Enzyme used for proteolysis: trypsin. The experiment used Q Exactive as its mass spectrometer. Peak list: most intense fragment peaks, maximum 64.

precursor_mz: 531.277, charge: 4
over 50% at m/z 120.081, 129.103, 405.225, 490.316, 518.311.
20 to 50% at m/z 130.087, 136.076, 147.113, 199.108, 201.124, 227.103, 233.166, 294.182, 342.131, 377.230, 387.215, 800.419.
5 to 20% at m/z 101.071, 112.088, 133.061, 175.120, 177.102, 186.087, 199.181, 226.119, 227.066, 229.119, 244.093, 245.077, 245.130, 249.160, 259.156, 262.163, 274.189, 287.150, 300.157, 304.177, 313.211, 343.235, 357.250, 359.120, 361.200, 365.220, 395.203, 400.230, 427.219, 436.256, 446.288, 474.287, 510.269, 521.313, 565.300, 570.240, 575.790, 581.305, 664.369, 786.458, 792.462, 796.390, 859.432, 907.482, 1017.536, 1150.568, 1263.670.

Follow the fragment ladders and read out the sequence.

Precursor: m/z 531.277; charge: 4+; neutral mass: 2121.079 Da.

Stepping through the y ions from the C-terminus, beginning from water plus a proton (19.018):
y1 147.113: +128.095 = K
y2 294.182: +147.069 = F
y3 365.220: +71.038 = A
y4 436.256: +71.036 = A
y5 565.300: +129.044 = E
y6 664.369: +99.069 = V
y7 792.462: +128.093 = K
y8 907.482: +115.020 = D
y10 1150.568: +243.086 = possibly D + Q, or E + N, or G + W (order not shown)
y11 1263.670: +113.102 = L/I
Last y -> MH+ (whole peptide): 858.42 = a stretch that the mass alone does not identify

b series (read from the N-terminus; start 1.007, a proton):
b2 304.177: +303.170 = possibly F + R (order not shown)
b3 405.225: +101.048 = T
b4 518.311: +113.086 = L/I
b ion 859.432: +341.121 = a stretch that the mass alone does not identify

These singly charged ions give only part of the sequence: (303.170 Da)TL(341.121 Da)L(243.086 Da)DKVEAAFK. Leu and Ile weigh the same, so both are written L.

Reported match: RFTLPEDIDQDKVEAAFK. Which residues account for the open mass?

The gap of 303.170 is RF, calculated 303.170.
The gap of 341.121 is PED, calculated 341.122.
The gap of 243.086 is DQ, calculated 243.086.
Its calculated mass is 2121.074 Da, and the precursor gives 2121.079.

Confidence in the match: 0.99
Ion assignments:
immonium Q: 101.071
immonium R-NH3: 112.088
immonium F: 120.081
y1-H2O: 129.103
y1-NH3: 130.087
y1: 147.113
internal-PE-CO: 199.108
internal-DI-CO: 201.124
internal-ED-H2O: 227.066
internal-PE: 227.103
internal-DI: 229.119
internal-DQ: 244.093
internal-ED: 245.077
b2-NH3: 287.150
y2: 294.182
internal-VEA: 300.157
b2: 304.177
internal-PED: 342.131
internal-DQD: 359.120
y3: 365.220
a3: 377.230
b3-H2O: 387.215
b3: 405.225
y4: 436.256
a4: 490.316
b4: 518.311
y5: 565.300
internal-PEDID: 570.240
y10++: 575.790
y6: 664.369
y7: 792.462
b7: 859.432
y8: 907.482
y9-H2O: 1017.536
y10: 1150.568
y11: 1263.670